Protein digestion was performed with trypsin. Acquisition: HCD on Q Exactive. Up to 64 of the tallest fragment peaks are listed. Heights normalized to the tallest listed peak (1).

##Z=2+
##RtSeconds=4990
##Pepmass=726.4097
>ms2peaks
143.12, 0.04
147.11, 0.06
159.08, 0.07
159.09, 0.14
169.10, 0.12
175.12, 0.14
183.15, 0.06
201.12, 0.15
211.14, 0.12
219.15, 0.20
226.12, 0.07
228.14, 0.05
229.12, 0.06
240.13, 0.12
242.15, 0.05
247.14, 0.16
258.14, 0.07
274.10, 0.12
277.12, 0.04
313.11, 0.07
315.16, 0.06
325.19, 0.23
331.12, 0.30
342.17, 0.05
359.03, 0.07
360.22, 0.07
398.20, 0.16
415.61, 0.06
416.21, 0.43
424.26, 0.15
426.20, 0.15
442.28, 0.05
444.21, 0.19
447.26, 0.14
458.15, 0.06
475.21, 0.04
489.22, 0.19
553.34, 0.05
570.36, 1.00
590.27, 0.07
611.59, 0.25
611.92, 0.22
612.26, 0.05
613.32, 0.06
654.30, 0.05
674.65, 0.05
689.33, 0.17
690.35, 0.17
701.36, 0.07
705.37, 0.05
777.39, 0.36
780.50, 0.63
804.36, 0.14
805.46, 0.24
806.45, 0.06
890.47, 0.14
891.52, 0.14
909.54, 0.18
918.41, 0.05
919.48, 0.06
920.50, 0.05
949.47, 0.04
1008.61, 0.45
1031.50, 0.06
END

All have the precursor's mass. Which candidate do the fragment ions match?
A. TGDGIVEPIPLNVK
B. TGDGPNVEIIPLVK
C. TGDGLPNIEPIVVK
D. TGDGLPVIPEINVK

Candidate A, TGDGIVEPIPLNVK. Totals of matched b and y ions: 10 for A, 4 for B, 6 for C and 7 for D.

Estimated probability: 99%
Identified fragments:
* 147.11 = y(1)
* 159.08 = b(2)
* 274.10 = b(3)
* 313.11 = b(4)-H2O
* 325.19 = PLN internal
* 331.12 = b(4)
* 360.22 = y(3)
* 416.21 = a(5)
* 424.26 = PLNV internal
* 426.20 = b(5)-H2O
* 444.21 = b(5)
* 553.34 = y(5)-NH3
* 570.36 = y(5)
* 654.30 = b(7)-H2O
* 780.50 = y(7)
* 909.54 = y(8)
* 1008.61 = y(9)